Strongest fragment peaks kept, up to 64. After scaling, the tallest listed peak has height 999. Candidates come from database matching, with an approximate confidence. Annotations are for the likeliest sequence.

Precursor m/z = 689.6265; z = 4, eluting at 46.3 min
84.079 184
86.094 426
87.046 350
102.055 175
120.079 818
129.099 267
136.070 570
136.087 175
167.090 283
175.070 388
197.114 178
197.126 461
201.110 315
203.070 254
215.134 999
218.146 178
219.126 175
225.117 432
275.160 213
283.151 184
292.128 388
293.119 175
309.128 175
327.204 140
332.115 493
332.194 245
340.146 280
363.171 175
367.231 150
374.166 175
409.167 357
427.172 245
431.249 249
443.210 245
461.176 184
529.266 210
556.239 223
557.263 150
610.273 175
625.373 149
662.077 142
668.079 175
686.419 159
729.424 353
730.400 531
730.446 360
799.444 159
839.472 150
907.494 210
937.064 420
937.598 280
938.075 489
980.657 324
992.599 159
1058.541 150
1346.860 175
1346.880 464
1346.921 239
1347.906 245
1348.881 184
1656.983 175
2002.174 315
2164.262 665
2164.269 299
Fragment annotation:
218.15,y2 +AK
332.19,y4 +GG
431.25,y5 +V
980.66,y10
1346.88,y13 +PLR
937.06,y17 2+
2164.26,y19 +YQ
129.10,y1-H2O
992.60,y18-NH3 2+
225.12,b2-H2O
340.15,b3-H2O
427.17,b4-H2O
102.06,a1
215.13,a2
327.20,IVGG internal
363.17,YQA internal
84.08,imm. K-NH3
86.09,imm. L/I
120.08,imm. F
1347.91,y13 isotope
Best candidate: EIDSFYQAFNH(cam)PLRPLLLIVGGAK
Confidence: doubtful

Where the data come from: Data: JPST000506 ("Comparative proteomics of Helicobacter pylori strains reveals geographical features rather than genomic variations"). The digest was prepared with trypsin.